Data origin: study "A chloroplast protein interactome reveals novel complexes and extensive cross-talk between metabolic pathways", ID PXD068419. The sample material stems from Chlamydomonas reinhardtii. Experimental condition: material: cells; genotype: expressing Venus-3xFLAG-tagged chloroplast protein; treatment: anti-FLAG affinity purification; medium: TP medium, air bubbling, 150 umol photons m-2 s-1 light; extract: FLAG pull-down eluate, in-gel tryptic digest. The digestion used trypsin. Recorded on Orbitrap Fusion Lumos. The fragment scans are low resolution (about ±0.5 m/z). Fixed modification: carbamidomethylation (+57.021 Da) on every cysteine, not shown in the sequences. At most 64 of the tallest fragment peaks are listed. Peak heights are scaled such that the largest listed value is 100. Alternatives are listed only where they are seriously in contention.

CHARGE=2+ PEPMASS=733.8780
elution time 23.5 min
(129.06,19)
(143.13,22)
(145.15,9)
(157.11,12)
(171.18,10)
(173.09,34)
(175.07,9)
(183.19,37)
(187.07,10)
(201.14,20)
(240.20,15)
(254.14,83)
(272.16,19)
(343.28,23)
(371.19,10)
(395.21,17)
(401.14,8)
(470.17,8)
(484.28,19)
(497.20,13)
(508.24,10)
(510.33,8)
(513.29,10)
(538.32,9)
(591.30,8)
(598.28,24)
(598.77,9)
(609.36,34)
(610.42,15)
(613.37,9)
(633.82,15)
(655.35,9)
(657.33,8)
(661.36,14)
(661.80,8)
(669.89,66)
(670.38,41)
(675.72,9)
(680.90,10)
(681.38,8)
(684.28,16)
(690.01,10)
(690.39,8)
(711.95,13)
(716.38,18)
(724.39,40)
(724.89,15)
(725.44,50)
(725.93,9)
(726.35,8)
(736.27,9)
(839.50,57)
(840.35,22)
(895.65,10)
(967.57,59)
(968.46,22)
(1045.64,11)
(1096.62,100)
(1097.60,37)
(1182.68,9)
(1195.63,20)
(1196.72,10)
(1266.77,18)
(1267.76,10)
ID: VTAVEKDDTLYGR
Confidence in the match: 0.99
PTMs: none; Mass error: +0.1 ppm; Intensity explained: 62%; Observed mass: 1465.741 Da
Annotated peaks: y9 = 1096.62; b3-H2O = 254.14; y8 = 967.57; y7 = 839.50; y6 = 724.39; b2-H2O = 183.19; y9+i = 1097.60; y5 = 609.36; a2 = 173.09; y10^2 = 598.28; a4 = 343.28; y7+i = 840.35; y8+i = 968.46; y10 = 1195.63; b2 = 201.14; b3 = 272.16; y8^2 = 484.28; y11 = 1266.77; y3 = 395.21; y12^2 = 684.28; y11^2 = 633.82; parent-H2O^2 = 724.89; y1-H2O = 157.11; y10+i = 1196.72; y11+i = 1267.76; y4 = 508.24; b4 = 371.19; y1 = 175.07; y5-H2O = 591.30